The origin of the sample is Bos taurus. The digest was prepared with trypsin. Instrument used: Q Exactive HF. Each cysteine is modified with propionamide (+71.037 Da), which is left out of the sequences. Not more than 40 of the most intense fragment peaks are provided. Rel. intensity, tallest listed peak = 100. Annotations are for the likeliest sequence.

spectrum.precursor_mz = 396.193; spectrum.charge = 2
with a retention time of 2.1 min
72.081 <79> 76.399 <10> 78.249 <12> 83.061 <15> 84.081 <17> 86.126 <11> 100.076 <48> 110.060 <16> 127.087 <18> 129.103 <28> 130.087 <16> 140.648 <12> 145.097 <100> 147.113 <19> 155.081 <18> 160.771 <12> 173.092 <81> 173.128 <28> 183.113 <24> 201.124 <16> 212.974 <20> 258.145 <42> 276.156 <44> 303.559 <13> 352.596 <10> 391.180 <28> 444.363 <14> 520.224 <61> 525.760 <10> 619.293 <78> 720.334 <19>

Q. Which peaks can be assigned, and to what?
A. 147.113 -> y(1) +K | 276.156 -> y(2) +E | 391.180 -> y(3) +D | 520.224 -> y(4) +E | 619.293 -> y(5) +V | 720.334 -> y(6) +T | 173.092 -> b(2) +AT | 129.103 -> y(1)-H2O | 130.087 -> y(1)-NH3 | 258.145 -> y(2)-H2O | 155.081 -> b(2)-H2O | 145.097 -> a(2) | 173.128 -> int. TV-CO | 183.113 -> int. TV-H2O | 201.124 -> int. TV | 72.081 -> imm V | 84.081 -> imm K-NH3

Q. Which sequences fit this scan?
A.
1. ATVEDEK (99%)